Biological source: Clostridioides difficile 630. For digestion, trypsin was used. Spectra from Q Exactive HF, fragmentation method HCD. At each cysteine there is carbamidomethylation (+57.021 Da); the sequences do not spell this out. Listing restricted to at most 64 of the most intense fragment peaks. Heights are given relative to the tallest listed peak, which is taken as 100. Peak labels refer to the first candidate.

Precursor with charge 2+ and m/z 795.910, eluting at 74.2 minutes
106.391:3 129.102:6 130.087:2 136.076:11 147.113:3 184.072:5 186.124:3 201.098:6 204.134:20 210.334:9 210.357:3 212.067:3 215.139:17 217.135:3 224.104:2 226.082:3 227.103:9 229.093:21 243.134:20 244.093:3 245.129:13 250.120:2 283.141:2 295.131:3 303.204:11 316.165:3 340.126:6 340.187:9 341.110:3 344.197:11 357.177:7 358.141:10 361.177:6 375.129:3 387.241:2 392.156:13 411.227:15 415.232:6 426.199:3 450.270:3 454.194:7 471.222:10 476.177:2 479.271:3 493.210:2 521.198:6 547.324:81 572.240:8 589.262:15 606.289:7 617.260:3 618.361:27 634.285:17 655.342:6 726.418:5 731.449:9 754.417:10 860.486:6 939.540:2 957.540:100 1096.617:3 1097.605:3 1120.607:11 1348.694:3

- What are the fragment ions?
  - y1 +K, 147.113
- y2 +G, 204.134
- y3 +V, 303.204
- y4 +F, 450.270
- y5 +P, 547.324
- y6 +A, 618.361
- y7 +I, 731.449
- y8 +E, 860.486
- y9 +P, 957.540
- y9++, 479.271
- y10 +Y, 1120.607
- y12 +NN, 1348.694
- b2 +IE, 243.134
- b3 +N, 357.177
- b4 +N, 471.222
- b5 +Y, 634.285
- y1-H2O, 129.102
- y1-NH3, 130.087
- y2-H2O, 186.124
- y9-H2O, 939.540
- b4-NH3, 454.194
- b5-NH3, 617.260
- a2, 215.139
- a5, 606.289
- internal NN-CO, 201.098
- internal PF-CO, 217.135
- internal EN-H2O, 226.082
- internal PE, 227.103
- internal NN, 229.093
- internal EN, 244.093
- internal PF, 245.129
- internal APF, 316.165
- internal PEI, 340.187
- internal PFV, 344.197
- internal NNY, 392.156
- internal PEIA, 411.227
- internal APFV, 415.232
- internal ENNY, 521.198
- internal PEIAPF, 655.342
- immonium Y, 136.076

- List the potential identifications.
  IENNYPEIAPFVGK
Reliability: confident

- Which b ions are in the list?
  b2, b3, b4 and b5.

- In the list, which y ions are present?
  y1, y2, y3, y4, y5, y6, y7, y8, y9, y10 and y12.

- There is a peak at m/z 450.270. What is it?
  For m/z 450.270, the assignment is y4: the last 4 residues (FVGK), charge 1+.